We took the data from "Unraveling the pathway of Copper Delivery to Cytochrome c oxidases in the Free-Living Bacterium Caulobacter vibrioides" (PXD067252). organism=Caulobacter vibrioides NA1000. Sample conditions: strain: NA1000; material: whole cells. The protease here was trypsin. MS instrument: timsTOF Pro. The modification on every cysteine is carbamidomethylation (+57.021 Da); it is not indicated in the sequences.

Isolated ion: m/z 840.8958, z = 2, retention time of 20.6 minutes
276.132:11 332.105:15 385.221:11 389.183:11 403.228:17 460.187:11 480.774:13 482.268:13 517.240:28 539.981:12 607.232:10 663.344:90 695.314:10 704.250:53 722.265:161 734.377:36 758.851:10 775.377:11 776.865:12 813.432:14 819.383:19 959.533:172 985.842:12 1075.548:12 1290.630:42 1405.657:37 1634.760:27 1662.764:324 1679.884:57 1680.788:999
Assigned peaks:
m/z 403.228: y3
m/z 663.344: y5
m/z 734.377: y6
m/z 959.533: y8
m/z 1290.630: y11
m/z 1405.657: y12
m/z 776.865: y13^2
m/z 276.132: b2
m/z 607.232: b5
m/z 722.265: b6
m/z 385.221: y3-H2O
m/z 460.187: b4-H2O
m/z 704.250: b6-H2O
m/z 1680.788: precursor
m/z 332.105: int. DSE
m/z 389.183: int. PYQ
m/z 517.240: int. PYQQ
First choice: QFDSEDPKAPYQQK, very high, 99%
Modified residues: none
Formula: C74H109N19O26
Matched intensity: 76%
Cleavages seen: 8 of 13
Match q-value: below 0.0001
Protein match: Potassium binding protein Kbp (CCNA_02779, A0A0H3C9Z0)
Species: Caulobacter vibrioides
Precursor neutral mass: 1679.777 Da
Order not shown by the fragments: S4-E5, P7-K8, P10-Y11, Q12-K14